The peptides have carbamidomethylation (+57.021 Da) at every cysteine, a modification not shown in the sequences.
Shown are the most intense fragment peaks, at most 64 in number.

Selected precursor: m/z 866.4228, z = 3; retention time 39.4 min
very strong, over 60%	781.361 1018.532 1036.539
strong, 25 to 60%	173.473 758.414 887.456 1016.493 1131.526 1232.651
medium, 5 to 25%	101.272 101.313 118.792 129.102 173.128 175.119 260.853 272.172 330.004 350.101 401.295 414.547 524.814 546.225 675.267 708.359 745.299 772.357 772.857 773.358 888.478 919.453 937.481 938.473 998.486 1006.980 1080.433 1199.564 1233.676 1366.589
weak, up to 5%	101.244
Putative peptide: TVGNIVHESVPVSM(+15.99)DEENNELIR (prob. 0.90)
Modified residues: oxidation on M14
Chemical formula: C108H177N31O41S
Monoisotopic mass: 2596.2439 Da
Matched intensity: 69%
Organism: Schizosaccharomyces japonicus
Observed mass: 2596.247 Da
Residues the ladder does not order: T1-S9, P11-V12, S13-M14, N18-I22
Peak labels: a2 (173.128), y1 (175.119), internal SM(+15.99)D (350.101), internal PVSM(+15.99)D (546.225), internal PVSM(+15.99)DE (675.267), y6 (758.414), y13-H2O(2+) (772.357), y13-H2O(2+) isotope (772.857), y13-H2O(2+) 2nd isotope (773.358), y13(2+) (781.361), y7 (887.456), b9-H2O (919.453), b9 (937.481), y8-H2O (998.486), y8 (1016.493), b10-H2O (1018.532), b10 (1036.539), y9 (1131.526), b12 (1232.651)

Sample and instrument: Source organism: Schizosaccharomyces japonicus. Conditions of this sample: material: vegetative cells; genotype: parental strain (untagged); treatment: no bait (parental control); extract: streptavidin enrichment of biotinylated proteins. The enzyme used for digestion was trypsin. Instrument: Orbitrap Fusion, HCD.